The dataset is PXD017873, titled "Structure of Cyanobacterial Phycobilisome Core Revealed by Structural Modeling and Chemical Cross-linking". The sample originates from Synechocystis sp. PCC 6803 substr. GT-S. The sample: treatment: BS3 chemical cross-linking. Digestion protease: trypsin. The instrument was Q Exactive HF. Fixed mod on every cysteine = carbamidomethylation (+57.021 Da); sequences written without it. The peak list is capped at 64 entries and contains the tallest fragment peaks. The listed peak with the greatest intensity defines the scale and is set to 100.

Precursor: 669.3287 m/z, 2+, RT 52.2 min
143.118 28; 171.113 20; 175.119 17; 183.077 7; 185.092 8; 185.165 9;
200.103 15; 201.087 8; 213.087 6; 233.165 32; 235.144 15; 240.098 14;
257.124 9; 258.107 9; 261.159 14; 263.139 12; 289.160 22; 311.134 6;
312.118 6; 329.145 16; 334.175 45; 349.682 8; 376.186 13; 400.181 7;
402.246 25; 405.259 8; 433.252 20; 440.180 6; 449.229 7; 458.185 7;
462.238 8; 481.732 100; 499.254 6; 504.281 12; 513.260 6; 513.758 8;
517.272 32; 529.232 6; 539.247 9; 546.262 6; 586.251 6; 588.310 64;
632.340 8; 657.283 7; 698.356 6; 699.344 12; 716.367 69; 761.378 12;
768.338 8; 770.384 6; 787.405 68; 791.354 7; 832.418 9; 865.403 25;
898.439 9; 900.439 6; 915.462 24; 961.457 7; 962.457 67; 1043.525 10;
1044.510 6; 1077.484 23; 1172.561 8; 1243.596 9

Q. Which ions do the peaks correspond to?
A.
- 175.12: y1
- 233.17: a2
- 261.16: b2
- 376.19: b3
- 481.73: y8²⁺
- 539.25: y9²⁺
- 865.40: y7
- 962.46: y8
- 1077.48: y9

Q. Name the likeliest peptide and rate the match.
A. LFDPPTEFSER (prob. 90%)

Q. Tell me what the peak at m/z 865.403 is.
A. It is y7 at m/z 865.403: the last 7 residues (PTEFSER), charge 1+.